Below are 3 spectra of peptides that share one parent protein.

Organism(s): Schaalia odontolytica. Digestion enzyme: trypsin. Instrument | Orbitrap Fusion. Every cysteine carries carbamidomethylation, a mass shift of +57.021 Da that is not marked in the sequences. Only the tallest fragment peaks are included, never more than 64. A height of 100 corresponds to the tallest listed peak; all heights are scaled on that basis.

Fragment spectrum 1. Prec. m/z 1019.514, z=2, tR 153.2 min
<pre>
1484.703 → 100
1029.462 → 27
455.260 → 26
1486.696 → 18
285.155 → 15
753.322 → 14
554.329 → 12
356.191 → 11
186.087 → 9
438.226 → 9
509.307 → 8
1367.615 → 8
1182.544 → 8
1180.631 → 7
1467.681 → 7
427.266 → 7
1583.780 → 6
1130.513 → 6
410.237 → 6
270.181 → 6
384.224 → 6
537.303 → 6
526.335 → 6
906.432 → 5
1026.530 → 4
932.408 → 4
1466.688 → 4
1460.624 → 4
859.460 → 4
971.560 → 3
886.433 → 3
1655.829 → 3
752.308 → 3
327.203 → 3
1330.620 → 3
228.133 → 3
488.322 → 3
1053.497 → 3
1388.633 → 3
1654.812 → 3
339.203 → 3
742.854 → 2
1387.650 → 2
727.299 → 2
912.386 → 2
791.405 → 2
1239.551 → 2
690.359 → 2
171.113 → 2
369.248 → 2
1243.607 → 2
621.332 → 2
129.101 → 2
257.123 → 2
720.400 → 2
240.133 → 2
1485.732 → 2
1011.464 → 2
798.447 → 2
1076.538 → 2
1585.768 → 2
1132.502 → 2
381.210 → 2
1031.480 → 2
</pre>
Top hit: GQVVAVPGSITPHTDFEGQV (very strong, 99%)
Fragment ions: 171.113 = VA internal, 186.087 = b2, 228.133 = y2-18, 270.181 = VVA internal, 285.155 = b3, 327.203 = QVV internal, 369.248 = VVAV internal, 384.224 = b4, 427.266 = a5, 455.260 = b5, 526.335 = a6, 537.303 = b6-17, 554.329 = b6, 742.854 = y14^2+, 932.408 = y8, 1029.462 = y9, 1130.513 = y10, 1243.607 = y11, 1330.620 = y12, 1387.650 = y13, 1466.688 = y14-18, 1467.681 = y14-17, 1484.703 = y14, 1583.780 = y15, 1654.812 = y16, 1655.829 = y16 13C

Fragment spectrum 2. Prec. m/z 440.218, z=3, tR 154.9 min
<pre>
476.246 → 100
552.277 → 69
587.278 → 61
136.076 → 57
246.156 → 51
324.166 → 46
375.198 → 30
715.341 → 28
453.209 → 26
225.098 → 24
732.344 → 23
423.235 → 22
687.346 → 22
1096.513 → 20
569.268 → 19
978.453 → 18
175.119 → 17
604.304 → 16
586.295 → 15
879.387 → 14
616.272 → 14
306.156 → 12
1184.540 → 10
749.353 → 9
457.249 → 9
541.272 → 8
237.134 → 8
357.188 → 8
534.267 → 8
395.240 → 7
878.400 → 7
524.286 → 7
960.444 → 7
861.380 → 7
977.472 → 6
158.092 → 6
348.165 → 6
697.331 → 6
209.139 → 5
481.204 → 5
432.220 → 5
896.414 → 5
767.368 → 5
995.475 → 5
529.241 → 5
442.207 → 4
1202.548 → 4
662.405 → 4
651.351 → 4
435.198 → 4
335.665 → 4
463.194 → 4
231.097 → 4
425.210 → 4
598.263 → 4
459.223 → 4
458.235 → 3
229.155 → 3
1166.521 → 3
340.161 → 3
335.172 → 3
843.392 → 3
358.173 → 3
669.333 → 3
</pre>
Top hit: VSHVEYQTEAR (very strong, 99%)
Fragment ions: 136.076 = Y immonium, 158.092 = y1-17, 175.119 = y1, 209.139 = HV-28 internal, 225.098 = SH internal, 231.097 = TE internal, 237.134 = HV internal, 246.156 = y2, 306.156 = b3-18, 324.166 = b3, 357.188 = y3-18, 358.173 = b6^2+, 375.198 = y3, 395.240 = a4, 423.235 = b4, 453.209 = SHVE internal, 458.235 = y4-18, 459.223 = y4-17, 476.246 = y4, 524.286 = a5, 529.241 = HVEY internal, 534.267 = b5-18, 552.277 = b5, 586.295 = y5-18, 587.278 = y5-17, 604.304 = y5, 687.346 = a6, 697.331 = b6-18, 715.341 = b6, 749.353 = y6-18, 767.368 = y6, 843.392 = b7, 878.400 = y7-18, 879.387 = y7-17, 896.414 = y7, 977.472 = y8-18, 978.453 = y8-17, 995.475 = y8, 1202.548 = y10-17

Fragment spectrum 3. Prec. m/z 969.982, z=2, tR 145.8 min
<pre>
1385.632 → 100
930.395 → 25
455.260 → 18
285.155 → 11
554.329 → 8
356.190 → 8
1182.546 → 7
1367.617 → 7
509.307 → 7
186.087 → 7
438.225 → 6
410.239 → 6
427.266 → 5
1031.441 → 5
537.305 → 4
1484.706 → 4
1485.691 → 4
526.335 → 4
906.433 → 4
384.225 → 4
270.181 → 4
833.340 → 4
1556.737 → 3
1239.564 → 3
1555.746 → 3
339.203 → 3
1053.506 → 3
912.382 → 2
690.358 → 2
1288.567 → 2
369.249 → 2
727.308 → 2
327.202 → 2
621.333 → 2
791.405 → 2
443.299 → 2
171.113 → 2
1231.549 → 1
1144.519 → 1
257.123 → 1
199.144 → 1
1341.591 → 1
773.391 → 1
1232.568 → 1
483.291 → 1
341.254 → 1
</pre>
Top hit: GQVVAVPGSITPHTDFEGQ (very strong, 99%)
Fragment ions: 171.113 = VA internal, 186.087 = b2, 199.144 = VV internal, 270.181 = VVA internal, 285.155 = b3, 327.202 = QVV internal, 369.249 = VVAV internal, 384.225 = b4, 427.266 = a5, 455.260 = b5, 526.335 = a6, 537.305 = b6-17, 554.329 = b6, 727.308 = PHTDFE internal, 833.340 = y7, 912.382 = y8-18, 930.395 = y8, 1031.441 = y9, 1144.519 = y10, 1231.549 = y11, 1288.567 = y12, 1367.617 = y13-18, 1385.632 = y13, 1484.706 = y14, 1555.746 = y15, 1556.737 = y15 13C

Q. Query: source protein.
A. Elongation factor Tu (tuf, A0A0V8RY98).

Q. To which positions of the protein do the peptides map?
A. VSHVEYQTEAR (67-77), GQVVAVPGSITPHTDFEGQ (291-309), GQVVAVPGSITPHTDFEGQV (291-310).

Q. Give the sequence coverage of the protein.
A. They account for 31 of the protein's 395 residues (8%).